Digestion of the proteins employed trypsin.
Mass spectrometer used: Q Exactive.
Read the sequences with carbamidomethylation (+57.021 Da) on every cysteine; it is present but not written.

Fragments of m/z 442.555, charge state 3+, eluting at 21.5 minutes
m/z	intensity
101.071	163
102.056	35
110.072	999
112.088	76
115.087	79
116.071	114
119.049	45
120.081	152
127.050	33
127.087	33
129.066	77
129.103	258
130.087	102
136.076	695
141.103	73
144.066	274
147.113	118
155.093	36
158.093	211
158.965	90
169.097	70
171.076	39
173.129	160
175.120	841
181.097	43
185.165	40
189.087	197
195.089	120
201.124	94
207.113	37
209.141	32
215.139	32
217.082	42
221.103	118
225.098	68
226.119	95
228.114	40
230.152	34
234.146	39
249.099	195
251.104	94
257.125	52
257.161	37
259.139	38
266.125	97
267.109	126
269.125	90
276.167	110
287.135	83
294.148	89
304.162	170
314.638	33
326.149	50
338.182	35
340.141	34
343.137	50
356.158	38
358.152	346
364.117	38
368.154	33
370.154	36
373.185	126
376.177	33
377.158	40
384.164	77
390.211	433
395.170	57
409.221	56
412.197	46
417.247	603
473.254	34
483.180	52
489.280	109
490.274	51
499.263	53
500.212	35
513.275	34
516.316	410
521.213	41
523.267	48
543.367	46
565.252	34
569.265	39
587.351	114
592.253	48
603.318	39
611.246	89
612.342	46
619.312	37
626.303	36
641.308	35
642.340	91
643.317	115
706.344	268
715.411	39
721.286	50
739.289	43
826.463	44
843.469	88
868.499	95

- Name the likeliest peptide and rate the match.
  1. DTEHQQAVIER (prob. 99%)

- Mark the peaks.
  175.120: y1 +R | 304.162: y2 +E | 417.247: y3 +I | 516.316: y4 +V | 587.351: y5 +A | 715.411: y6 +Q | 843.469: y7 +Q | 217.082: b2 +DT | 483.180: b4 +EH | 611.246: b5 +Q | 739.289: b6 +Q | 370.154: b6^2+ | 158.093: y1-NH3 | 287.135: y2-NH3 | 721.286: b6-H2O | 189.087: a2 | 377.158: int. EHQ-H2O | 395.170: int. EHQ | 101.071: imm. Q | 102.056: imm. E | 110.072: imm. H | 112.088: imm. R-NH3

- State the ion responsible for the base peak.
  Peak m/z 110.072 -> imm. H: the immonium ion of histidine.

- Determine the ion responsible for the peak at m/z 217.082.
  The signal at m/z 217.082 is annotated b2: the first 2 residues (DT), charge 1+.

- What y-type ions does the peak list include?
  y1, y2, y3, y4, y5, y6 and y7.